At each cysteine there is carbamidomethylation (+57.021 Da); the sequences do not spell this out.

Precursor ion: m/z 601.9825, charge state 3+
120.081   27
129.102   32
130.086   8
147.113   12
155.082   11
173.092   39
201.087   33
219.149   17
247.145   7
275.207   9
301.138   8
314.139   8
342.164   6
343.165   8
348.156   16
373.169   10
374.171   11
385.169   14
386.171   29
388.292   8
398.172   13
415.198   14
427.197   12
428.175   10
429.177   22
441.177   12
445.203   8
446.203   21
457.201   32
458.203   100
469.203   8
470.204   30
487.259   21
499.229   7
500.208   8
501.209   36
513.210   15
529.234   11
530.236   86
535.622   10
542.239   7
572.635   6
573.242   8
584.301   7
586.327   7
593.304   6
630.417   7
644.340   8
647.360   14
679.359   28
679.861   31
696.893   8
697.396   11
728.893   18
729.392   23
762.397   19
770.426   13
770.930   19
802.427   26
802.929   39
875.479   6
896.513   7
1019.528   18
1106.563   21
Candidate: AEFVADKM[Oxidation]HEIELKK (very strong, 99%)
Theoretical neutral mass: 1802.9237 Da | Matched intensity: 41% | Bond coverage: 9 of 14 | Protein match: GYF domain-containing protein (KIW84_076767, A0A9D4VXE0) | Protein positions: 168-182 | Taxon: Pisum sativum | Observed mass: 1802.926 Da | Order not shown by the fragments: A1-E2, A5-D6, K7-M8, H9-E10, I11-E12
Annotated peaks: 120.081 = immonium F; 129.102 = y1-18; 130.086 = y1-17; 147.113 = y1; 173.092 = a2; 201.087 = b2; 275.207 = y2; 348.156 = b3; 388.292 = y3; 446.203 = b8-17^2; 542.239 = internal KM[Oxidation]HE; 586.327 = y9^2; 630.417 = y5; 647.360 = y11-64^2; 679.359 = y11^2; 679.861 = y11^2+i; 696.893 = y12-64^2; 697.396 = y12-64^2+i; 728.893 = y12^2; 729.392 = y12^2+i; 770.426 = y13-64^2; 770.930 = y13-64^2+i; 802.427 = y13^2; 802.929 = y13^2+i; 896.513 = y7

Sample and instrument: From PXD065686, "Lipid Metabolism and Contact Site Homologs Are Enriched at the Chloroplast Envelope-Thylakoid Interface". Taxon: Lathyrus oleraceus. Sample conditions: material: chloroplast membrane fraction; extract: sucrose gradient membrane fraction, in-gel tryptic digest. The proteins were cleaved with trypsin. Instrument of acquisition: Orbitrap Eclipse.